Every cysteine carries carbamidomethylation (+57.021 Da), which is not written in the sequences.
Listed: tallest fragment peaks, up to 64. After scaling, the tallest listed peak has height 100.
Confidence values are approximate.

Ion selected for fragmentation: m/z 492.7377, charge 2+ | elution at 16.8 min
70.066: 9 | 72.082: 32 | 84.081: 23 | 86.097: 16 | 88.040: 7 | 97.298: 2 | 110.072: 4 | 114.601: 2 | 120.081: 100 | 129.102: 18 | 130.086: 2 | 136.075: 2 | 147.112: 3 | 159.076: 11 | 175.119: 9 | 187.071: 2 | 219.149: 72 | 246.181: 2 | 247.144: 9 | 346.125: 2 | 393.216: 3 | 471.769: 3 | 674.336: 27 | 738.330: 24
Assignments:
m/z 120.081: imm F
m/z 219.149: a2
m/z 72.082: imm V
m/z 674.336: y6-CH4SO
m/z 738.330: y6
m/z 84.081: imm K-NH3
m/z 129.102: y1-H2O
m/z 247.144: b2
m/z 147.112: y1
m/z 393.216: y3
m/z 346.125: internal-SEE
m/z 130.086: y1-NH3
m/z 246.181: y2
Putative IDs:
- FVSEEM[+15.9949]VK (99%)
Modified residues: oxidation on M6
Calculated monoisotopic mass: 983.4634 Da
Mass error: -2.6 ppm
Cleavages seen: 4 of 7
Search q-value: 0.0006
Source protein: Electron transfer flavoprotein subunit alpha (CCNA_00763, A0A0H3C7R1)
Species: Caulobacter vibrioides

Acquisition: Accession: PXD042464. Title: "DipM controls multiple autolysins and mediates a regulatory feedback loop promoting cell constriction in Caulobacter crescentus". The specimen is from Caulobacter vibrioides. Sample conditions: strain: NA1000 derivative; material: cells; extract: anti-FLAG co-immunoprecipitation after formaldehyde crosslinking. Digestion: trypsin. For these measurements the instrument was Q Exactive Plus and fragmentation was done by HCD.